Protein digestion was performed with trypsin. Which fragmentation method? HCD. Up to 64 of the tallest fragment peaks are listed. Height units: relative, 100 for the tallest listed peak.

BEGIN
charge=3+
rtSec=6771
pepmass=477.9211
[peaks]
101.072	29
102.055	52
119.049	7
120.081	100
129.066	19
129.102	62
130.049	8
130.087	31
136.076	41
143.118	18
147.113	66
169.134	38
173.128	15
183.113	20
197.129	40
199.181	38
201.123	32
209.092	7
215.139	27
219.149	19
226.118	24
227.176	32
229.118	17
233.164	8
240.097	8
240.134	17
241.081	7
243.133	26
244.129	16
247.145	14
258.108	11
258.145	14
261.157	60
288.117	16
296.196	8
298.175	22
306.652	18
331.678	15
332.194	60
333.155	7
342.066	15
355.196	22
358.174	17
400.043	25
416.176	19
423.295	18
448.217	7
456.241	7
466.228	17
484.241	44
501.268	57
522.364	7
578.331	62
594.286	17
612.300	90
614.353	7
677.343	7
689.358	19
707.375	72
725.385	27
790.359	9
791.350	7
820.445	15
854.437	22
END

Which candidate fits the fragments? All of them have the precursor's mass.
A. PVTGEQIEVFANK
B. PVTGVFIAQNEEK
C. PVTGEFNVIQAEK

The answer is A. Matched fragment ions of the b and y series: 12 for A, 4 for B and 5 for C.

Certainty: 0.99
What each peak is: 120.081 [imm F], 612.300 [b6], 707.375 [y6], 147.113 [y1], 578.331 [y5], 129.102 [y1-18], 332.194 [y3], 261.157 [y2], 102.055 [imm E], 484.241 [b5], 197.129 [b2], 169.134 [a2], 201.123 [internal VT], 130.087 [y1-17], 101.072 [imm Q], 725.385 [b7], 215.139 [internal IE-28], 243.133 [internal IE], 298.175 [b3], 355.196 [b4], 183.113 [internal VT-18], 416.176 [internal TGEQ], 689.358 [y6-18], 219.149 [internal VF-28], 594.286 [b6-18], 240.134 [y4^2], 229.118 [internal EV], 466.228 [b5-18], 244.129 [y2-17], 288.117 [internal TGE], 173.128 [internal VT-28], 247.145 [internal VF], 258.145 [internal VTG], 258.108 [internal EQ], 240.097 [internal EQ-18], 333.155 [internal FAN]